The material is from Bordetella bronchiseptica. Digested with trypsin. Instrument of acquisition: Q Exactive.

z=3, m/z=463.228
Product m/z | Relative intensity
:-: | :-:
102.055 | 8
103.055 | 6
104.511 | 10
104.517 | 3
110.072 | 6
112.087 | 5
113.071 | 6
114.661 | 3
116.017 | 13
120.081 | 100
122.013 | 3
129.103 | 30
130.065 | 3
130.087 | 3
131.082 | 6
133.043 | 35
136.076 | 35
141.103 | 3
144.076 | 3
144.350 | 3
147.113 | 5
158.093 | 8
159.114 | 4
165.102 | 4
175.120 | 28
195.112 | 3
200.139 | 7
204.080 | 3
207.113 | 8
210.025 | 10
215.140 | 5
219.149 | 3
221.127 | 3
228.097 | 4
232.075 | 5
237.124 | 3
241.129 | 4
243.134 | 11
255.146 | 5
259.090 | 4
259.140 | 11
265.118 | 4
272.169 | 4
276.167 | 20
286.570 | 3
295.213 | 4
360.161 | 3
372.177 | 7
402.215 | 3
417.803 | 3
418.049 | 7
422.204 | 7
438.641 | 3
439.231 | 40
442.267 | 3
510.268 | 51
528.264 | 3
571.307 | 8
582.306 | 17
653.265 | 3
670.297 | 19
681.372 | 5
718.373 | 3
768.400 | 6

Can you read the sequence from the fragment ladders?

The precursor at m/z 463.228 with charge 3+ has a neutral mass of 1386.662 Da.

Take water plus a proton (19.018) as the start and read the y series from the C-terminus:
y1 175.120: +156.102 = R
y2 276.167: +101.047 = T
y3 439.231: +163.064 = Y
y4 510.268: +71.037 = A
y5 670.297: +160.029 = C(+57.02)
From: last y ion; to: whole peptide (MH+); difference: 717.37 = a gap, not read here

Series: b; read from: N-terminus; start: a proton (1.007):
b2 200.139: +199.132 = a gap, perhaps A + K
b4 442.267: +242.128 = a gap, perhaps E + L/I, or K + N
b5 571.307: +129.040 = E
b6 718.373: +147.066 = F

From these steps alone: [gap 199.132][gap 242.128]EFC[+57.0215]AYTR.

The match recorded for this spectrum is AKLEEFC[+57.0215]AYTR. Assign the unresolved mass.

AK weighs 199.132, for the gap of 199.132.
LE weighs 242.127, for the gap of 242.128.
Total: 1386.660 Da calculated, 1386.662 Da from the precursor.

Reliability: confident
Labelled peaks: 102.055 = immonium E | 112.087 = immonium R-NH3 | 120.081 = immonium F | 133.043 = immonium C(cam) | 136.076 = immonium Y | 158.093 = y1-NH3+ | 175.120 = y1+ | 200.139 = b2+ | 204.080 = internal-C[+57.0215]A-CO | 215.140 = internal-LE-CO | 232.075 = internal-C[+57.0215]A | 237.124 = internal-YT-CO | 243.134 = internal-LE | 259.140 = y2-NH3+ | 265.118 = internal-YT | 276.167 = y2+ | 295.213 = b3-H2O+ | 372.177 = internal-LEE | 422.204 = y3-NH3+ | 439.231 = y3+ | 442.267 = b4+ | 510.268 = y4+ | 571.307 = b5+ | 653.265 = y5-NH3+ | 670.297 = y5+ | 718.373 = b6+